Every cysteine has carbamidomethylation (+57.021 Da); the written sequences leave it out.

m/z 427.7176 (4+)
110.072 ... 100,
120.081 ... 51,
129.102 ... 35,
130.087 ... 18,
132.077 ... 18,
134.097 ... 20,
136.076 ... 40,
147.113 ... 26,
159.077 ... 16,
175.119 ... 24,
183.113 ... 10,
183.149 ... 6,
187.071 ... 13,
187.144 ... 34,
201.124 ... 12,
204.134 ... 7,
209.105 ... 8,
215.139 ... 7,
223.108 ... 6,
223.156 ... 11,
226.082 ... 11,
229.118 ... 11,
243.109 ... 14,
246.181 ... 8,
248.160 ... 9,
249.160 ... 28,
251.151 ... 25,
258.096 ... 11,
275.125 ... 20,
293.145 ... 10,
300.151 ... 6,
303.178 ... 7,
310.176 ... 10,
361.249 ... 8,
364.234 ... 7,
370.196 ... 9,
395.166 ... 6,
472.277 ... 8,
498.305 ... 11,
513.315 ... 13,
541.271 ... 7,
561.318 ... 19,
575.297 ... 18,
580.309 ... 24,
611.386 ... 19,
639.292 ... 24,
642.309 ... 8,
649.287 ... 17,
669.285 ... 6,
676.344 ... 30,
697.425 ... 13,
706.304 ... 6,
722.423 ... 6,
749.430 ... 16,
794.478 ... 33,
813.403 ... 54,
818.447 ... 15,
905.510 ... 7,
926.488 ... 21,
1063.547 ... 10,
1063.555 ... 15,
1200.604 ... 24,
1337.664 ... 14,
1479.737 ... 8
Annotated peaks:
- 175.119: y1
- 561.318: y4
- 676.344: y5
- 813.403: y6
- 926.488: y7
- 1063.547: y8
- 1200.604: y9
- 1337.664: y10
- 1479.737: y12
- 229.118: b2
- 201.124: a2
- 395.166: internal DAAH
- 110.072: immonium H
Peptide call: LDAAHHHLHDCLLR
Probability: 99%
Modified residues: only the fixed ones
Calculated mass: 1706.8423 Da
Mass error: -0.6 ppm
Share of listed intensity explained: 30%
Bonds covered: 9 of 13
Order taken from the database: L1-D2, C11-L13

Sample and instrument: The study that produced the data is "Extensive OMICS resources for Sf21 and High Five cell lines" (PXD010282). The study covers Spodoptera frugiperda and Trichoplusia ni. Experimental condition: strain: Sf21; material: cells; extract: tryptic peptides, high pH reversed-phase prefractionated; method: MaxQuant Andromeda peak list, HCD FTMS. The protease used was trypsin. Fragment m/z values are singly charged equivalents where a charge could be assigned, and as recorded otherwise.